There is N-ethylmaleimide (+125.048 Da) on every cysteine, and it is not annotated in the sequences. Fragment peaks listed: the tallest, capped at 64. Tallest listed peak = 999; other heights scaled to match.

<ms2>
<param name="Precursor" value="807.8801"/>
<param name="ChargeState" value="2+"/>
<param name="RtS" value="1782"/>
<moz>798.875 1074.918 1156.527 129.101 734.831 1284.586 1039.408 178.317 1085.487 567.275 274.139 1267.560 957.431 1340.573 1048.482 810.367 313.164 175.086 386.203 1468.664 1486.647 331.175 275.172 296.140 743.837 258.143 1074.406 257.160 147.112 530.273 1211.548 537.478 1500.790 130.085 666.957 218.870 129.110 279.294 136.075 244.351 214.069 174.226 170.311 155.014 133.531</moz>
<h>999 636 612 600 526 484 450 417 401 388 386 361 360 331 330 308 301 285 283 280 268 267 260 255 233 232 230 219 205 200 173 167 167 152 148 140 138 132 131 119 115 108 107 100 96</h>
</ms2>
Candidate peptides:
* KWQSQFNEYEQK	99%
Modified residues: none; Monoisotopic mass: 1613.7474 Da; Mass error: -1.1 ppm; Matched intensity: 53%; Protein: Transketolase (RHTO0S_15e01310g, A0A061BCP5); Order not fixed by the main ion series: W2-S4, N7-E8
Peak identities: {"y1+": 147.112, "y2+": 275.172, "y4+": 567.275, "y6+": 810.367, "y7+": 957.431, "y8+": 1085.487, "y11+": 1486.647, "y11++": 743.837, "b4+": 530.273, "b8+": 1048.482, "b9+": 1211.548, "b10+": 1340.573, "b11+": 1468.664, "b11++": 734.831, "y1-H2O+": 129.101, "y1-NH3+": 130.085, "y2-H2O+": 257.160, "y2-NH3+": 258.143, "y3-H2O+": 386.203, "precursor-H2O++": 798.875, "imm Y": 136.075}

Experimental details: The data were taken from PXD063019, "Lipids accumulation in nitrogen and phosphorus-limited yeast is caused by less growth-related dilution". Organisms in this study: Yarrowia lipolytica and Rhodotorula toruloides. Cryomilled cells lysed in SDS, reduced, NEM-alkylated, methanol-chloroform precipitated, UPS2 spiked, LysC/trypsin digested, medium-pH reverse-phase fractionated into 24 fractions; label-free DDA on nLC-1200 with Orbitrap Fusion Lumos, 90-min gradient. Experimental condition: strain: IFO0880; material: cells; method: label-free data-dependent acquisition, Orbitrap Fusion Lumos. Digestion of the proteins employed trypsin. Method used for fragmentation: HCD.